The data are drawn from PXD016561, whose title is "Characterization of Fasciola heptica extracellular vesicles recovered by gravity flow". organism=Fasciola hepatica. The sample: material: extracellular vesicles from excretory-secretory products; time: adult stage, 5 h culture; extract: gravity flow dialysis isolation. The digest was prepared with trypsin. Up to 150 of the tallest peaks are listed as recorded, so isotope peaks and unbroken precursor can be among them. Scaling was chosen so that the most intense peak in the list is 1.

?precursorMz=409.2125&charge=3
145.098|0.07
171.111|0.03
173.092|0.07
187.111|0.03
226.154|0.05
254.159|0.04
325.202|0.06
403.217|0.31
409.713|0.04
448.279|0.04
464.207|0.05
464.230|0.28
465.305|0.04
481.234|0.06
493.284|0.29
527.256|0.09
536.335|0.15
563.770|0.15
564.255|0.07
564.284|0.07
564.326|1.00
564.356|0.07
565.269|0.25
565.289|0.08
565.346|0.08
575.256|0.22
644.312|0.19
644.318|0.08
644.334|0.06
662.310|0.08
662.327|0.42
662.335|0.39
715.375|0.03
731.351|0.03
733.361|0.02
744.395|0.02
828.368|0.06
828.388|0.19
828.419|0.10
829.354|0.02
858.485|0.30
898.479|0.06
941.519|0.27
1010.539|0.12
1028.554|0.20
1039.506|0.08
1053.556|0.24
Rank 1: TAPKPSYGYGGK
Probability correct: 90%
Modifications: none
Calculated monoisotopic mass: 1224.6139 Da
Error: +1.5 ppm
Backbone bonds with an ion: 5 of 11
Matched peaks: 1053.556 (y10), 644.312 (y6), 828.388 (y8), 565.289 (b6-NH3), 145.098 (a2), 173.092 (b2), 481.234 (y5), 464.207 (y5-NH3), 187.111 (y2-NH3), 731.351 (y7)